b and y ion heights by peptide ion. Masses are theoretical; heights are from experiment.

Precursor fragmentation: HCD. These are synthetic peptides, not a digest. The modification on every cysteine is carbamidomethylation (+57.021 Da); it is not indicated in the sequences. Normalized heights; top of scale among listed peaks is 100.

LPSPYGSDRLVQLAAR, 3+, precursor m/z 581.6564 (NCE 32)
175.119 (4) <y1+>,
211.144 (10) <b2+>,
298.176 (6) <b3+>,
430.277 (2) <y4+>,
463.798 (7) <y8++>,
558.336 (3) <y5+>,
564.828 (3) <y10++>,
593.339 (29) <y11++>,
657.404 (1) <y6+>,
674.870 (29) <y12++>,
723.397 (100) <y13++>,
766.913 (73) <y14++>,
770.488 (2) <y7+>,
815.439 (34) <y15++>

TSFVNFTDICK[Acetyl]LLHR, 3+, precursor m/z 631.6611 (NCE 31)
175.119 (18) <y1+>,
189.087 (24) <b2+>,
312.178 (26) <y2+>,
336.155 (12) <b3+>,
425.262 (26) <y3+>,
434.745 (7) <y6++>,
435.224 (2) <b4+>,
491.287 (11) <y7++>,
538.346 (15) <y4+>,
548.800 (10) <y8++>,
599.324 (31) <y9++>,
672.858 (33) <y10++>,
708.452 (16) <y5+>,
729.880 (100) <y11++>,
779.414 (55) <y12++>,
852.948 (25) <y13++>,
868.482 (47) <y6+>,
896.464 (6) <y14++>,
981.566 (19) <y7+>,
1096.593 (32) <y8+>,
1197.641 (37) <y9+>,
1344.709 (8) <y10+>,
1458.752 (9) <y11+>

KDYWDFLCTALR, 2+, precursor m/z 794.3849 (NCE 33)
175.119 (20) <y1+>,
244.129 (27) <b2+>,
288.203 (5) <y2+>,
359.240 (7) <y3+>,
407.193 (25) <b3+>,
460.288 (12) <y4+>,
593.272 (11) <b4+>,
620.318 (37) <y5+>,
708.299 (18) <b5+>,
733.403 (39) <y6+>,
855.367 (5) <b6+>,
880.471 (80) <y7+>,
968.451 (5) <b7+>,
995.498 (100) <y8+>,
1128.482 (1) <b8+>,
1181.577 (63) <y9+>,
1300.567 (2) <b10+>,
1344.641 (47) <y10+>,
1459.667 (51) <y11+>

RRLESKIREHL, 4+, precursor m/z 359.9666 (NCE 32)
132.102 (35) <y1+>,
157.108 (8) <b2++>,
269.161 (4) <y2+>,
278.172 (11) <b4++>,
321.688 (4) <b5++>,
347.221 (14) <b8+++>,
385.735 (13) <b6++>,
390.235 (45) <b9+++>,
427.586 (4) <y10+++>,
435.921 (100) <b10+++>,
441.761 (6) <y7++>,
520.328 (6) <b8++>,
554.305 (6) <y4+>,
555.336 (10) <b4+>,
584.849 (28) <b9++>,
642.368 (1) <b5+>,
667.389 (4) <y5+>

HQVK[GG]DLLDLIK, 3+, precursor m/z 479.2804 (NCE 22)
147.113 (24) <y1+>,
260.197 (8) <y2+>,
266.125 (12) <b2+>,
301.200 (2) <y5++>,
304.169 (54) <b4++>,
357.742 (7) <y6++>,
361.683 (42) <b5++>,
365.193 (20) <b3+>,
373.281 (12) <y3+>,
415.255 (2) <y7++>,
418.225 (53) <b6++>,
474.767 (26) <b7++>,
488.308 (57) <y4+>,
532.280 (17) <b8++>,
536.324 (21) <y8++>,
585.858 (9) <y9++>,
588.822 (27) <b9++>,
601.392 (100) <y5+>,
607.331 (8) <b4+>,
645.364 (11) <b10++>,
649.888 (7) <y10++>,
714.476 (38) <y6+>,
722.358 (11) <b5+>,
829.503 (55) <y7+>,
835.442 (4) <b6+>

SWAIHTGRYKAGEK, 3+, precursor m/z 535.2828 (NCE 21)
274.119 (25) <b2+>,
573.804 (25) <y10++>,
630.346 (12) <y11++>,
665.865 (100) <y12++>

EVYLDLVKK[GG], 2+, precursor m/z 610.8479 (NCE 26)
229.118 (56) <b2+>,
389.251 (31) <y2+>,
392.182 (42) <b3+>,
488.319 (40) <y3+>,
496.792 (46) <y7++>,
601.403 (33) <y4+>,
716.430 (100) <y5+>,
829.514 (47) <y6+>,
992.578 (90) <y7+>

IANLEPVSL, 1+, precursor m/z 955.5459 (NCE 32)
132.102 (1) <y1+>,
185.128 (12) <b2+>,
219.134 (26) <y2+>,
299.171 (100) <b3+>,
318.202 (9) <y3+>,
412.255 (19) <b4+>,
415.255 (88) <y4+>,
541.298 (12) <b5+>,
544.298 (3) <y5+>,
638.351 (3) <b6+>,
737.419 (2) <b7+>